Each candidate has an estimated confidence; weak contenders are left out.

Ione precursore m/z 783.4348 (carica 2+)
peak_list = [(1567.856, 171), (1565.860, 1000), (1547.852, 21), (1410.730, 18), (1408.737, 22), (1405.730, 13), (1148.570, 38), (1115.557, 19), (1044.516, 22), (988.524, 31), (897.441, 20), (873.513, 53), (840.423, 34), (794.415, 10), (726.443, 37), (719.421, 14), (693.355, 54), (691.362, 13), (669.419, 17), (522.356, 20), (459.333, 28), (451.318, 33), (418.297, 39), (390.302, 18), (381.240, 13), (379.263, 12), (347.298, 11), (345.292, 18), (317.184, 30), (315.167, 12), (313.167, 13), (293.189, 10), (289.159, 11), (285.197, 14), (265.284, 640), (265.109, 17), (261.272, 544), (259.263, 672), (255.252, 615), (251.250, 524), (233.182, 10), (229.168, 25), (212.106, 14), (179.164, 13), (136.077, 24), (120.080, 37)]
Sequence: (+304.21)-LC(+57.02)DFGFAK(+304.21)
Posterior probability: 45%
Runners-up: (+304.21)-IC(+57.02)DFGFAK(+304.21) (45%)
I/L variants: identical fragment masses.
Neutral mass: 1564.855 Da
Peak labels, taking the likeliest candidate:
- y1, 451.318
- y2, 522.356
- y3, 669.419
- y4, 726.443
- y5, 873.513
- y7, 1148.570
- b1, 418.297
- b3, 693.355
- b4, 840.423
- b5, 897.441
- b6, 1044.516
- b7, 1115.557
- a1, 390.302
- precursor, 1565.860
- F immonium, 120.080

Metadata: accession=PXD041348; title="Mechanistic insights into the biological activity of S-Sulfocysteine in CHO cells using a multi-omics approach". The material is from Cricetulus griseus. Experimental condition: run type: fraction series; strain: CHO-K1 GS; material: cells; extract: tryptic peptides, high pH reversed-phase fraction; fraction: fraction 4. Cleavage enzyme: trypsin. The mass spectrometer used for acquisition was timsTOF Pro.